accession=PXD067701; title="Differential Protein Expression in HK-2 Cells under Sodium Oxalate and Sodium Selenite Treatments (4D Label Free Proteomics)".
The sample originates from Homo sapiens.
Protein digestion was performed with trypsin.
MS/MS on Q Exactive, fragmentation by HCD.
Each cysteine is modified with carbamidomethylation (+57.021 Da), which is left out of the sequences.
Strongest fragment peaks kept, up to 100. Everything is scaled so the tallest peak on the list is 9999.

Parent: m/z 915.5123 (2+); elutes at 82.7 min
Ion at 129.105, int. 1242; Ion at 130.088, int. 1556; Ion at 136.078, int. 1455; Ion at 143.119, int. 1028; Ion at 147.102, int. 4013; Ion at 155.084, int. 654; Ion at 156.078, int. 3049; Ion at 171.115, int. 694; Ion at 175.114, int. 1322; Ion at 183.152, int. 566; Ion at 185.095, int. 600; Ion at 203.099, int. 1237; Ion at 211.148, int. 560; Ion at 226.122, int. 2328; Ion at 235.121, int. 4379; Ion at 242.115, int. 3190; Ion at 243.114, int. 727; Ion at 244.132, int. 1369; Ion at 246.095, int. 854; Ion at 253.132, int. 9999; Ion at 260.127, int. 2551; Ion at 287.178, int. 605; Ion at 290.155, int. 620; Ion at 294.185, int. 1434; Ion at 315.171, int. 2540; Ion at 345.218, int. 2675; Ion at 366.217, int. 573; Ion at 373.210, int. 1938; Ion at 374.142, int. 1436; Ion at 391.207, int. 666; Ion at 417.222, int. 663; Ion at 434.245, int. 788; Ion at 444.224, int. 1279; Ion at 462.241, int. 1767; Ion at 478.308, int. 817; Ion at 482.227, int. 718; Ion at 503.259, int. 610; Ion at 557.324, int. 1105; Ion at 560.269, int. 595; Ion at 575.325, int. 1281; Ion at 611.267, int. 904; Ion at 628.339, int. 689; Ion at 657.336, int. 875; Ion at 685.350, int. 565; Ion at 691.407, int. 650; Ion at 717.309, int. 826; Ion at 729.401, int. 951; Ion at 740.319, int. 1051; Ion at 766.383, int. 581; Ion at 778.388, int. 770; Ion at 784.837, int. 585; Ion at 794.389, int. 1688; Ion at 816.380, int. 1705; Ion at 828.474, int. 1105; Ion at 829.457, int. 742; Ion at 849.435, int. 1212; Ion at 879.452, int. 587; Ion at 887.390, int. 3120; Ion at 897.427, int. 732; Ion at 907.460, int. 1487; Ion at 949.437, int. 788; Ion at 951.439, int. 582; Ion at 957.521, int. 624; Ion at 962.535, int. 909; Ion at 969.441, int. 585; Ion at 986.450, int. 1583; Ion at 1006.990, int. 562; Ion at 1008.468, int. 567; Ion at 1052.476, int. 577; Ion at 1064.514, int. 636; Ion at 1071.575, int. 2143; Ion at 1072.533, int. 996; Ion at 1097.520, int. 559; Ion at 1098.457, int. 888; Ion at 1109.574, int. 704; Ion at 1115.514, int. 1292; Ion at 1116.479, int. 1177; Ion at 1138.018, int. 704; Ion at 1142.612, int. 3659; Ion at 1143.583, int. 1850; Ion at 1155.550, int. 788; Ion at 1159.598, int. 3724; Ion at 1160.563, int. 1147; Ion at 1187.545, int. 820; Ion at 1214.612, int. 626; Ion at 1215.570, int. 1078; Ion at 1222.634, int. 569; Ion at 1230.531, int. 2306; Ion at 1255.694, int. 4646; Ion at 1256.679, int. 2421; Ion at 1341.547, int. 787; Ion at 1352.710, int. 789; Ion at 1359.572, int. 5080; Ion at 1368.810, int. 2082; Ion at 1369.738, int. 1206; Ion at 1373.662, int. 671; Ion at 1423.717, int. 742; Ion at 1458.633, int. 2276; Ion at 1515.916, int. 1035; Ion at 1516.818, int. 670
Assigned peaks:
1255.694	y11
1142.612	y10
315.171	b4
226.122	b3-H2O
1071.575	y9
462.241	b5
130.088	y1-NH3
294.185	y2
244.132	b3
575.325	b6
444.224	b5-H2O
129.105	y1-H2O
557.324	b6-H2O
828.474	y7
478.308	y4
1352.710	b13
434.245	a5
829.457	y15^2
1423.717	b14
628.339	y11^2
155.084	b2-H2O
691.407	y6
957.521	y8
290.155	int. AAF
Possible peptides:
1. ATAAFILANEHNVALFK	99%
Modified residues: none; Monoisotopic mass: 1828.9836 Da; Mass error: +14.5 ppm; Cleavages seen: 13 of 16; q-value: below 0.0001; Taxon: Homo sapiens; Stretches of unproven order: A1-T2, N12-V13, F16-K17
Probable co-eluting peptide: MNQVEDEVFEEFCR, charge 2, m/z 916.40; its peaks: b2 246.095, y4 611.267, y7 986.450, y9 1230.531, y10 1359.572, y11 1458.633